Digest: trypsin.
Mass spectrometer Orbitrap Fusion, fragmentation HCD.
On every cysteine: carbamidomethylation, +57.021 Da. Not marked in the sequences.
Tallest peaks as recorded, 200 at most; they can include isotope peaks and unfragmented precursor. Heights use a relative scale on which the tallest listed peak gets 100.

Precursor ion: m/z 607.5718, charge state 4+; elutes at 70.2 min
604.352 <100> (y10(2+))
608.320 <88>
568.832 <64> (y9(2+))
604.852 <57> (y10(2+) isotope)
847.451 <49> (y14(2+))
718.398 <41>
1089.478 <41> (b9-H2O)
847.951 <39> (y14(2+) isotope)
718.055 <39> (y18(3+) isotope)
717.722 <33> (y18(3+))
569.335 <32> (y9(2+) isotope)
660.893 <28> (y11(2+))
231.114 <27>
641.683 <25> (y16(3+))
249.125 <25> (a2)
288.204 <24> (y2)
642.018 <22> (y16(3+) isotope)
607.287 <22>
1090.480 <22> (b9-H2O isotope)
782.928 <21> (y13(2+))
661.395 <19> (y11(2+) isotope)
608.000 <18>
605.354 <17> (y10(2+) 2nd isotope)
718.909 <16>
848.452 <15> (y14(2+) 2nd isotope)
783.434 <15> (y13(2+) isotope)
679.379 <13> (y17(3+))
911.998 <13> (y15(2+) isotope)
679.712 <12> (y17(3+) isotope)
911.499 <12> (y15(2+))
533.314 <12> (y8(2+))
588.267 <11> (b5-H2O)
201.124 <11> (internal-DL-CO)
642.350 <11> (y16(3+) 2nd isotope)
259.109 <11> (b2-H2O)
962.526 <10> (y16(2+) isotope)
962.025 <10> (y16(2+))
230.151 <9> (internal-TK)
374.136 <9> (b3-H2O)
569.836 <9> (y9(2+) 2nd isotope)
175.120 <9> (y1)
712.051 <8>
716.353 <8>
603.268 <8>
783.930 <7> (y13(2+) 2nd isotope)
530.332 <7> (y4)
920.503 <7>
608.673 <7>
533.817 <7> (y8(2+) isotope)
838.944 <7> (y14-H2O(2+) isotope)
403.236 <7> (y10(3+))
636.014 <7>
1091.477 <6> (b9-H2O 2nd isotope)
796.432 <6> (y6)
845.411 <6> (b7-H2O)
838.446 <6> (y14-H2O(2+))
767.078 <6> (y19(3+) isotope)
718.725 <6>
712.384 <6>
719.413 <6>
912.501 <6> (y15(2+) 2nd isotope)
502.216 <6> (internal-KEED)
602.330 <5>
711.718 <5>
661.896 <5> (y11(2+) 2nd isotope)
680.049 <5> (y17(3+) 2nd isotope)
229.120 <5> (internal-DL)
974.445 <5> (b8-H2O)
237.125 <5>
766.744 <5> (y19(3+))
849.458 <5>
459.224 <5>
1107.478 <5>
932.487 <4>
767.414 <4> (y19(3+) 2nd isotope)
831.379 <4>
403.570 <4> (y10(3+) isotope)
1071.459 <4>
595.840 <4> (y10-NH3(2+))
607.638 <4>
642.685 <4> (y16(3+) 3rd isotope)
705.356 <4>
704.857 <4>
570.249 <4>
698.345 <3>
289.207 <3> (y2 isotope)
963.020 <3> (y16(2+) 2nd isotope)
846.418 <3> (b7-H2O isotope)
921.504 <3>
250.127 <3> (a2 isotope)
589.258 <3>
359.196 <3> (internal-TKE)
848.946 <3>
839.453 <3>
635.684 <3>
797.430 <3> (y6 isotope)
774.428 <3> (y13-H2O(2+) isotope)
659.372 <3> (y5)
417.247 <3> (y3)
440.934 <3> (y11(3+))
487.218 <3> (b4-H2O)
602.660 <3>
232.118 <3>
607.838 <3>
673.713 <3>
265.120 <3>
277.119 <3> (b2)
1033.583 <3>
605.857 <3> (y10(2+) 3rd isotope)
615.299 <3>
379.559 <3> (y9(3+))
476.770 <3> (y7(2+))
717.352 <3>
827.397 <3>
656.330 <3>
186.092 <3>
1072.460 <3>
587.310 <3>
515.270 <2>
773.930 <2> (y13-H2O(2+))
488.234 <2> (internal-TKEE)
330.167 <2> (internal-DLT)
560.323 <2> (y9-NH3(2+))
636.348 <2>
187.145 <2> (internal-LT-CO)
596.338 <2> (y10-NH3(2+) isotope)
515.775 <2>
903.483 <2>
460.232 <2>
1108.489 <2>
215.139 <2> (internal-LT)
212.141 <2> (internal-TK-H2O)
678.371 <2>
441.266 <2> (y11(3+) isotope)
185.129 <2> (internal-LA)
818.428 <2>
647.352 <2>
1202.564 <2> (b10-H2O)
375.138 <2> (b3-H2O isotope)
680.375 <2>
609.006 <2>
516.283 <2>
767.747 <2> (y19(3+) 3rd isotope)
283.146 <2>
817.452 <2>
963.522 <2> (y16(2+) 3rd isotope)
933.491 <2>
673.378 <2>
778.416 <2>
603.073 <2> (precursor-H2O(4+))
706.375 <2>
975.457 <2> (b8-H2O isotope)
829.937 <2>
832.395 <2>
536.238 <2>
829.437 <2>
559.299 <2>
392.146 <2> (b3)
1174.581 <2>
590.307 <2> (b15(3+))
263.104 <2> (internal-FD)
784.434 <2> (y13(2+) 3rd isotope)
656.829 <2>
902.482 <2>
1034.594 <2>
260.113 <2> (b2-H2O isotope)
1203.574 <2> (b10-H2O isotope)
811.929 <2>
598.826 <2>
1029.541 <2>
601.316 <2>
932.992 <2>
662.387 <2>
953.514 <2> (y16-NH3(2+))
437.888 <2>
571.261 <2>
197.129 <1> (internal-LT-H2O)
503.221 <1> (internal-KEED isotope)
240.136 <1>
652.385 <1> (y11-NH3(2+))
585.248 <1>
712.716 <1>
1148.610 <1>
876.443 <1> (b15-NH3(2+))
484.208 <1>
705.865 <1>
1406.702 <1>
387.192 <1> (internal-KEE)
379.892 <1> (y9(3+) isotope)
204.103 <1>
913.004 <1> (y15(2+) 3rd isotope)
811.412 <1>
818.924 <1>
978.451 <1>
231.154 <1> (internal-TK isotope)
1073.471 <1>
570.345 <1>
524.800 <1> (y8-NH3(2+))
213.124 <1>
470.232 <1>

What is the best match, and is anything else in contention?
EFDLTKEEDLAALRHEIELR (high, 99%)

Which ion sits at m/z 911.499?
The peak at m/z 911.499 belongs to y15(2+), i.e. the last 15 residues (KEEDLAALRHEIELR), charge 2+.

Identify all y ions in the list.
y1, y2, y3, y4, y5, y6, y7, y8, y9, y10, y11, y13, y14, y15, y16, y17, y18 and y19.

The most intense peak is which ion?
m/z 604.352 represents y10(2+), namely the last 10 residues (AALRHEIELR), charge 2+.

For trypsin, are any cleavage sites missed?
Missed after K6 and R14; count 2.